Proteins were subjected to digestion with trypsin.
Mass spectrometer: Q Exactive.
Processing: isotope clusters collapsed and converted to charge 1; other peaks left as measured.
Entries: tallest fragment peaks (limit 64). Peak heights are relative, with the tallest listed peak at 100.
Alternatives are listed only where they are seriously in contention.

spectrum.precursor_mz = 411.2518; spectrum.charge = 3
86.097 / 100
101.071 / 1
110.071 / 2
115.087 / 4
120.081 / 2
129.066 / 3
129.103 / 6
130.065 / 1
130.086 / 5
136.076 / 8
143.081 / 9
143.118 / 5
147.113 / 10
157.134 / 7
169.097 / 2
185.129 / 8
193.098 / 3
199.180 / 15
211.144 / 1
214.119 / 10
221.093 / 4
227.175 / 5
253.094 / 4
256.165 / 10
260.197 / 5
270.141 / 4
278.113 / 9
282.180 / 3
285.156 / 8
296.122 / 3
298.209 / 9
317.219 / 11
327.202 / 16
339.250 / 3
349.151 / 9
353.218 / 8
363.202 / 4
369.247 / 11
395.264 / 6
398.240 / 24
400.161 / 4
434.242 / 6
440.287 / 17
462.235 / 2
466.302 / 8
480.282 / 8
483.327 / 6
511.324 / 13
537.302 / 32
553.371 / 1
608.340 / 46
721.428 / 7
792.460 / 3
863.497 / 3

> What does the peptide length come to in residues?
The peptide has 13 residues.

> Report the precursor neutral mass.
1230.734 Da, found by subtracting 1.00728 from the m/z and multiplying the difference by 3.

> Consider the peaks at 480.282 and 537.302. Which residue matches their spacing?
A difference of 57.020 is observed; it matches glycine (G), residue mass 57.021.

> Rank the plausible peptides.
LLAAAALAGYGIK - secure

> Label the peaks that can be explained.
- immonium L/I, 86.097
- y6, 608.340
- y5, 537.302
- b5, 440.287
- internal-LAAA, 327.202
- a2, 199.180
- b6, 511.324
- y3, 317.219
- b4, 369.247
- internal-AAA, 214.119
- internal-LAA, 256.165
- y1, 147.113
- b3, 298.209
- internal-AA, 143.081
- internal-AGYG, 349.151
- internal-GYG, 278.113
- immonium Y, 136.076
- internal-AAAA, 285.156
- y4, 480.282
- internal-LA, 185.129
- y7, 721.428
- internal-LA-CO, 157.134
- a6, 483.327
- y1-H2O, 129.103
- y1-NH3, 130.086
- b2, 227.175
- y2, 260.197
- internal-AA-CO, 115.087
- internal-GY, 221.093
- y9, 863.497
- internal-GY-CO, 193.098
- internal-AG, 129.066
- y8, 792.460
- internal-AG-CO, 101.071

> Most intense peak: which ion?
The peak at m/z 86.097 is assigned to immonium L/I, which represents the immonium ion of leucine or isoleucine.